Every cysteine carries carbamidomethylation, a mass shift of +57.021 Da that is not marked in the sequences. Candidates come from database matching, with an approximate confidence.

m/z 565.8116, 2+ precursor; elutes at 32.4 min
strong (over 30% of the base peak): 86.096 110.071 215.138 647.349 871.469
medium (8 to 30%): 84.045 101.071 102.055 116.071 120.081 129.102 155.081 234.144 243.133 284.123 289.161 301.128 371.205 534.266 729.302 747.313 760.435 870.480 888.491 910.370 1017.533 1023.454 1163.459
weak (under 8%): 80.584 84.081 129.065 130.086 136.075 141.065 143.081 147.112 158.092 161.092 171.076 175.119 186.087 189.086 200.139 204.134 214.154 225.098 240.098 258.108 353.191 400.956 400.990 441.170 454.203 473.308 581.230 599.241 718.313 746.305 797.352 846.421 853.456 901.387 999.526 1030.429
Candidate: IEQLLYHSK
Confidence: very strong
Lower-ranked matches: none in contention
Modified residues: none
Chemical formula: C52H83N13O15
Mass error: -4.0 ppm
Cleavages seen: 7 of 8
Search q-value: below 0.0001
Residues the ladder does not order: Q3-L4
Matched peaks: 84.045 imm. E-H2O | 84.081 imm. K-NH3 | 86.096 imm. L/I | 101.071 imm. Q | 102.055 imm. E | 110.071 imm. H | 129.102 y1-H2O | 130.086 y1-NH3 | 136.075 imm. Y | 147.112 y1 | 215.138 a2 | 225.098 int HS | 234.144 y2 | 240.098 int EQ-H2O | 243.133 b2 | 258.108 int EQ | 301.128 int YH | 353.191 y3-H2O | 371.205 y3 | 534.266 y4 | 647.349 y5 | 870.480 y7-H2O | 871.469 y7-NH3 | 888.491 y7 | 999.526 y8-H2O | 1017.533 y8

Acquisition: The sample derives from Schistosoma mansoni. Conditions of this sample: material: esophageal fragment of adult worm; time: adult, 45 days after mouse infection. The protease used was trypsin. Tandem mass spectra were obtained on Q Exactive HF.